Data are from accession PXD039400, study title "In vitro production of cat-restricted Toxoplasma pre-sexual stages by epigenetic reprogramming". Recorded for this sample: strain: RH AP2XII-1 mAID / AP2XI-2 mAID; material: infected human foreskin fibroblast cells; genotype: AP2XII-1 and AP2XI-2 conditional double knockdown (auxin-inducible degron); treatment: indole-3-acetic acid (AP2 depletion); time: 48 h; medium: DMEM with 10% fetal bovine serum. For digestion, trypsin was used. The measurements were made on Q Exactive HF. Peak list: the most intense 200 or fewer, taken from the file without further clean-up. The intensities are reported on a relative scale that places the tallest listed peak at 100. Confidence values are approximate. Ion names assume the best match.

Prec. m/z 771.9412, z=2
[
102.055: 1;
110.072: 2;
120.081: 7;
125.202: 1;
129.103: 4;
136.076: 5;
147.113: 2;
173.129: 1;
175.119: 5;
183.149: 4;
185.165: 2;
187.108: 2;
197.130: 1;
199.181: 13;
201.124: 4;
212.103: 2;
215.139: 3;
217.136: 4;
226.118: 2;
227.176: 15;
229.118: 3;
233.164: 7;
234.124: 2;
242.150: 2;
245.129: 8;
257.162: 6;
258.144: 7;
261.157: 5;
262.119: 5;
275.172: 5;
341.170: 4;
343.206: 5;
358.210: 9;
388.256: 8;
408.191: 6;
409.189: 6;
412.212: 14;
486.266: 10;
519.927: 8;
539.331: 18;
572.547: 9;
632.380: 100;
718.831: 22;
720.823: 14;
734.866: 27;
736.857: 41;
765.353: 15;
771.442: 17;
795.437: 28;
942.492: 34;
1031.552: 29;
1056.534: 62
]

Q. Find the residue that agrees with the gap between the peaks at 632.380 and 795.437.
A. The observed gap, 163.057, agrees with the residue mass of tyrosine (Y), 163.063.

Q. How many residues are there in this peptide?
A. Residues: 12.

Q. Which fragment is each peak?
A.
y1 +K 147.113
y2 +Q 275.172
y3 +I 388.256
y5 +PF 632.380
y6 +Y 795.437
y7 +F 942.492
y8 +N 1056.534
b2 +LL 227.176
y1-H2O 129.103
y2-H2O 257.162
y2-NH3 258.144
a2 199.181
internal PF-CO 217.136
internal LF-CO 233.164
internal FN-CO 234.124
internal IQ 242.150
internal PF 245.129
internal LF 261.157
internal FN 262.119
internal PFI 358.210
internal FYP 408.191
internal FNF 409.189
immonium F 120.081
immonium Y 136.076

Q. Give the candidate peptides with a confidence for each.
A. LLLFNFYPFIQK
Match confidence: 99%

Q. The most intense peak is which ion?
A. The ion y5 gives the peak at m/z 632.380; it corresponds to the last 5 residues (PFIQK), charge 1+.

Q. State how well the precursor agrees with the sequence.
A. The error is +2.1 ppm relative to the theoretical m/z of 771.9396.

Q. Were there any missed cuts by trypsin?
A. No.